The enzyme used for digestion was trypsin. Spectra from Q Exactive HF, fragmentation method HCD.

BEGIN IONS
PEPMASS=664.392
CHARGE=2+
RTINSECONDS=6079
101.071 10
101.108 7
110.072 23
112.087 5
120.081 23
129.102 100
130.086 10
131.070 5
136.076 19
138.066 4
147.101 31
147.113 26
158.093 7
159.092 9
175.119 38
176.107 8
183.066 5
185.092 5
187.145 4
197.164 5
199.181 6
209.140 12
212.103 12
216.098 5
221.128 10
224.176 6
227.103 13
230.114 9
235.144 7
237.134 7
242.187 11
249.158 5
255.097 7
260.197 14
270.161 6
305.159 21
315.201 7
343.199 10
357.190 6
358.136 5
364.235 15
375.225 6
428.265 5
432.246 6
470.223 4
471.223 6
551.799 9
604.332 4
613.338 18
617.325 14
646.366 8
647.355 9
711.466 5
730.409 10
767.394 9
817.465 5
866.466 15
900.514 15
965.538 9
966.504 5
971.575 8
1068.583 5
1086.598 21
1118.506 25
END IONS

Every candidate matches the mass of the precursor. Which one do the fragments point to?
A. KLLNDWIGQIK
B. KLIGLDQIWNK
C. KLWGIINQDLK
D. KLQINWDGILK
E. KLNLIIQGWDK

Answer: C
Number of matched b and y ions: 5 for A, 3 for B, 10 for C, 5 for D and 3 for E.

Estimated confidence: 99%
Explained peaks: {"imm. Q": 101.071, "a1": 101.108, "y1-H2O": 129.102, "y1-NH3": 130.086, "y1": 147.113, "imm. W": 159.092, "b2-H2O": 224.176, "b2": 242.187, "y2": 260.197, "int(LWG)": 357.190, "int(NQD)": 358.136, "y3": 375.225, "b3": 428.265, "y5": 617.325, "y6": 730.409, "y8": 900.514, "b9": 1068.583, "y9": 1086.598}